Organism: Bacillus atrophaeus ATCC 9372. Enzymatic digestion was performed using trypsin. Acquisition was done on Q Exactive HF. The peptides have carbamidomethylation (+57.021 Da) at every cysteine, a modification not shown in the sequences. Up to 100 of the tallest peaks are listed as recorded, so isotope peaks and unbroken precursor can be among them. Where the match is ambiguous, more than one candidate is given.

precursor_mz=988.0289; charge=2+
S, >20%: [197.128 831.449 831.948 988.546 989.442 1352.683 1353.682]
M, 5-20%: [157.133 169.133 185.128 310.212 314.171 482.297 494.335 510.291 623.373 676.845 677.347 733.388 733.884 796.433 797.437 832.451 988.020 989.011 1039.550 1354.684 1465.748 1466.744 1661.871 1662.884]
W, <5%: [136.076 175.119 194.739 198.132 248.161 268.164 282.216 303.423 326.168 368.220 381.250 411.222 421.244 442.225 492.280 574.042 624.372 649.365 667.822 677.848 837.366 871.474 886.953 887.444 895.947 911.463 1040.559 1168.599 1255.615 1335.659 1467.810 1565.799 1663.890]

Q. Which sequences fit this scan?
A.
1) ALEPVIPSEKDFPYTIR | near certain

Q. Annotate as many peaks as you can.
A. 136.076 -> immonium Y; 157.133 -> a2; 169.133 -> internal PV-28; 175.119 -> y1; 185.128 -> b2; 197.128 -> internal PV; 198.132 -> internal PV M+1; 310.212 -> internal PVI; 314.171 -> b3; 326.168 -> internal EPV; 411.222 -> b4; 442.225 -> internal PSEK; 482.297 -> a5; 492.280 -> b5-18; 510.291 -> b5; 623.373 -> b6; 624.372 -> b6 M+1; 649.365 -> y5; 676.845 -> y11^2; 677.347 -> y11^2 M+1; 677.848 -> y11^2 M+2; 733.388 -> y12^2; 733.884 -> y12^2 M+1; 796.433 -> y6; 797.437 -> y6 M+1; 831.449 -> y14^2; 831.948 -> y14^2 M+1; 832.451 -> y14^2 M+2; 886.953 -> y15-18^2; 887.444 -> y15-17^2; 911.463 -> y7; 1039.550 -> y8; 1040.559 -> y8 M+1; 1168.599 -> y9; 1255.615 -> y10; 1335.659 -> y11-17; 1352.683 -> y11; 1353.682 -> y11 M+1; 1354.684 -> y11 M+2; 1465.748 -> y12; 1466.744 -> y12 M+1; 1661.871 -> y14; 1662.884 -> y14 M+1; 1663.890 -> y14 M+2